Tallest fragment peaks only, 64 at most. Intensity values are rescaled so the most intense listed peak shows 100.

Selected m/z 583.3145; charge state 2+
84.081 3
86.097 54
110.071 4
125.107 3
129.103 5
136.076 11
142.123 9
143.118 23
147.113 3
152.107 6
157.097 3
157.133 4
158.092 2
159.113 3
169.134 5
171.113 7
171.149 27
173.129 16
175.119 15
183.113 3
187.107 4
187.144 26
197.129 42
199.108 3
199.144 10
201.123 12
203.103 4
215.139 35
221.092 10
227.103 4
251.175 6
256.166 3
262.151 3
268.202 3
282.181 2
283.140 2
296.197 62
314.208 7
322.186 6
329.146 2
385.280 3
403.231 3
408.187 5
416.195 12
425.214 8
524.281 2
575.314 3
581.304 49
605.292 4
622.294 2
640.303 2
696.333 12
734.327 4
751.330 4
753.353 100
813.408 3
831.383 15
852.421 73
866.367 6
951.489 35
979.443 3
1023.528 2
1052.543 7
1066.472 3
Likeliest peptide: LTVVGDGVYSR
Match probability: 99%
Other possibilities: none in contention
Formula: C51H84N14O17
Cleavages seen: 10 of 10
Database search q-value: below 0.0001
Organism: Frankia alni
Ion assignments:
175.12,y1
262.15,y2
425.21,y3
524.28,y4
581.30,y5
696.33,y6
753.35,y7
852.42,y8
951.49,y9
1052.54,y10
215.14,b2
314.21,b3
158.09,y1-NH3
408.19,y3-NH3
197.13,b2-H2O
296.20,b3-H2O
187.14,a2
129.10,int. VG-CO
157.10,int. VG
171.15,int. VV-CO
173.13,int. TV-CO
183.11,int. TV-H2O
199.14,int. VV
201.12,int. TV
256.17,int. VVG
329.15,int. VGDG
86.10,L/I immonium
136.08,Y immonium

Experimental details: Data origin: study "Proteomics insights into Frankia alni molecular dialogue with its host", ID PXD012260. The sample analysed here came from Frankia alni ACN14a. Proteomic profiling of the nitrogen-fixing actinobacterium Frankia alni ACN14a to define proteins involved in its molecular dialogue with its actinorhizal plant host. Conditions of this sample: strain: ACN14a. The proteins were cleaved with trypsin. MS/MS acquired on Q Exactive.